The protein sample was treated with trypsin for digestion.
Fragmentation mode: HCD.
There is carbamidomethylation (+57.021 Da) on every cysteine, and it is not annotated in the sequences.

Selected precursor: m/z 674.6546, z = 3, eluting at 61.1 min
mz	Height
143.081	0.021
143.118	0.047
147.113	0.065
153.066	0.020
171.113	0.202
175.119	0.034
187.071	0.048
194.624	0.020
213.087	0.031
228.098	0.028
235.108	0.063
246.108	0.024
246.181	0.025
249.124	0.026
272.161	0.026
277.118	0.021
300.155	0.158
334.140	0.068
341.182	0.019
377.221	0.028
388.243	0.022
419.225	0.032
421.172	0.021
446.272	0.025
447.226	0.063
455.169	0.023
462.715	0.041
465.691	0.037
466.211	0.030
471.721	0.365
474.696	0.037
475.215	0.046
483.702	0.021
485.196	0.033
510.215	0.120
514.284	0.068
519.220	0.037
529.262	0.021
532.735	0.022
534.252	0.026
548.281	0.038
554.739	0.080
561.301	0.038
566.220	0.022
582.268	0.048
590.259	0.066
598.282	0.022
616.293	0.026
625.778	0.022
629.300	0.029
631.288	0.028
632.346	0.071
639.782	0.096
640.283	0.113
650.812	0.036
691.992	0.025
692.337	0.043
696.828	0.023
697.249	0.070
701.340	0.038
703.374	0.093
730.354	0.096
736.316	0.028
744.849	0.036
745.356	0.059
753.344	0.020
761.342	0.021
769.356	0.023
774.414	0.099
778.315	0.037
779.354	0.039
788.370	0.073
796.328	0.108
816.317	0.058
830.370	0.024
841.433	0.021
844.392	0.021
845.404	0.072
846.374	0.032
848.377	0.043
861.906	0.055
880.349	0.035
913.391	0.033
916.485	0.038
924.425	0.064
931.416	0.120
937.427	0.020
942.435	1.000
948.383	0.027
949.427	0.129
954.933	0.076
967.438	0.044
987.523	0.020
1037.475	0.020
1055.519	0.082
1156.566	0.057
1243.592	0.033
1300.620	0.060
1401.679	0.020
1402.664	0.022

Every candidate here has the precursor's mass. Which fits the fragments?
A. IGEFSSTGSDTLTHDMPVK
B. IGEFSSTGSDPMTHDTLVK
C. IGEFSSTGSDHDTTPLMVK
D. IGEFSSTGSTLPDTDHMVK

Result: D, IGEFSSTGSTLPDTDHMVK. Match counts for b and y ions: 17 for A, 17 for B, 18 for C and 25 for D.

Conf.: 99%
Assigned peaks:
147.113,y1 +K
246.181,y2 +V
377.221,y3 +M
514.284,y4 +H
629.300,y5 +D
730.354,y6 +T
942.435,y8 +PD
471.721,y8 2+
1055.519,y9 +L
1156.566,y10 +T
1243.592,y11 +S
1300.620,y12 +G
650.812,y12 2+
1401.679,y13 +T
701.340,y13 2+
744.849,y14 2+ +S
788.370,y15 2+ +S
861.906,y16 2+ +F
954.933,y18 2+ +GE
171.113,b2 +IG
300.155,b3 +E
447.226,b4 +F
534.252,b5 +S
779.354,b8 +STG
967.438,b10 +ST
924.425,y8-H2O
462.715,y8-H2O 2+
692.337,y13-H2O 2+
761.342,b8-H2O
848.377,b9-H2O
949.427,b10-H2O
143.118,a2
272.161,a3
419.225,a4
187.071,internal GE
213.087,internal PD
228.098,internal STG-H2O
235.108,internal FS
246.108,internal STG
249.124,internal EF-CO
277.118,internal EF
334.140,internal GEF
421.172,internal GEFS
566.220,internal PDTDH
745.356,y14 2+ M+1